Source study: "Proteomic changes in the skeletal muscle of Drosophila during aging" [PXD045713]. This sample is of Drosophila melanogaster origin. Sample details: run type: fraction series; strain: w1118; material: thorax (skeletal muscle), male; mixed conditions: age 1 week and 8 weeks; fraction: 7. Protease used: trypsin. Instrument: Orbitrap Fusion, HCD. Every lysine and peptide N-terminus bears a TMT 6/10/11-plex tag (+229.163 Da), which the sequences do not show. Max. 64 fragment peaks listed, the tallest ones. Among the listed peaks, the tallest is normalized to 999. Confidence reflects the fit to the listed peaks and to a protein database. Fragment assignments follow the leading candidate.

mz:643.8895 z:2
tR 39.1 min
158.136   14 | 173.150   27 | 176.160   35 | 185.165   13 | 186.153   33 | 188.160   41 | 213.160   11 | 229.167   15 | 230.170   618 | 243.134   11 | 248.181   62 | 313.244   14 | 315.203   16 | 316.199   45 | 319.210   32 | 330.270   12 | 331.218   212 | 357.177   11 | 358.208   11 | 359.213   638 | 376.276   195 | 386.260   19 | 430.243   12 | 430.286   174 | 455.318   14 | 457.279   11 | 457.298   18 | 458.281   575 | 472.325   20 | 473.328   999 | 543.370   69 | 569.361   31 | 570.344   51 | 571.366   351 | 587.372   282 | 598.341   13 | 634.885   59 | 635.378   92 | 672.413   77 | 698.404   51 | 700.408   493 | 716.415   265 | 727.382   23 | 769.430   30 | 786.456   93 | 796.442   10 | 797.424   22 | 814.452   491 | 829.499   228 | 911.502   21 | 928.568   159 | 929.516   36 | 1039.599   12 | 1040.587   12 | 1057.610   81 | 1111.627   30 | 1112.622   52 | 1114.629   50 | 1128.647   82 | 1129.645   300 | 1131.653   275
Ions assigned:
- y1 +K, 376.276
- y2 +P, 473.328
- y3 +N, 587.372
- y4 +E, 716.415
- y5 +I, 829.499
- y6 +V, 928.568
- b1 +E, 359.213
- b2 +V, 458.281
- b3 +I, 571.366
- b4 +E, 700.408
- b5 +N, 814.452
- b6 +P, 911.502
- y2-H2O, 455.318
- y3-H2O, 569.361
- y3-NH3, 570.344
- y4-H2O, 698.404
- b5-H2O, 796.442
- b5-NH3, 797.424
- a1, 331.218
- a2, 430.286
- a3, 543.370
- a4, 672.413
- a5, 786.456
- parent-H2O++, 634.885
- parent-NH3++, 635.378
- internal VI-CO, 185.165
- internal VI, 213.160
- internal IE, 243.134
- internal IEN, 357.177
- tag ion, 230.170
Possible identities: {"EVIENPK": "99%"}
Modifications: only the fixed ones
Error: -0.2 ppm
Matched intensity: 82%
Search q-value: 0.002
From protein: RE03785p (Ugt37D1, Q8SZD9)
Precursor neutral mass: 1285.764 Da
Order not shown by the fragments: none